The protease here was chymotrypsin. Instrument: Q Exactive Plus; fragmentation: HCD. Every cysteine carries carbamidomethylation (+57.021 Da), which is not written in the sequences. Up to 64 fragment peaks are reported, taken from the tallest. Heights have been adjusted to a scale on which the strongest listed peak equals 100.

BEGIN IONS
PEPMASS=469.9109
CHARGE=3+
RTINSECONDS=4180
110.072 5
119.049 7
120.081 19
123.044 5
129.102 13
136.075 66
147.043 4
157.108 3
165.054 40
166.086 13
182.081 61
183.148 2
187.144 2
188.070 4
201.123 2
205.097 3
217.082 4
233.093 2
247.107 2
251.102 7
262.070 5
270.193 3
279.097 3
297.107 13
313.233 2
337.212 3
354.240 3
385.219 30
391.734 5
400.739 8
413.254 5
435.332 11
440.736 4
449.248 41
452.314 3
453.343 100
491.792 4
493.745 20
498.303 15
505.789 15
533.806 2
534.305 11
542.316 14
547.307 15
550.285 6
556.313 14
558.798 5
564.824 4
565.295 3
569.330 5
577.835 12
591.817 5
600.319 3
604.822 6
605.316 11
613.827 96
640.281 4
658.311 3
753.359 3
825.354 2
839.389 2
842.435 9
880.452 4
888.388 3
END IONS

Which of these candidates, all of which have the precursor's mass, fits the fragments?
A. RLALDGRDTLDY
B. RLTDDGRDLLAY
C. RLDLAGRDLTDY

Candidate C. Counting the matched b and y ions gives 9 for A, 4 for B and 11 for C.

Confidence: high
What each peak is: Imm-Y = 136.075, y1+ = 182.081, int TD = 217.082, b2+ = 270.193, y2-H2O+ = 279.097, y2+ = 297.107, b3+ = 385.219, b7++ = 391.734, b8-NH3++ = 440.736, b8++ = 449.248, b4+ = 498.303, b9++ = 505.789, b10-H2O++ = 547.307, b10++ = 556.313, b11-H2O++ = 604.822, b11-NH3++ = 605.316, b11++ = 613.827, y7+ = 839.389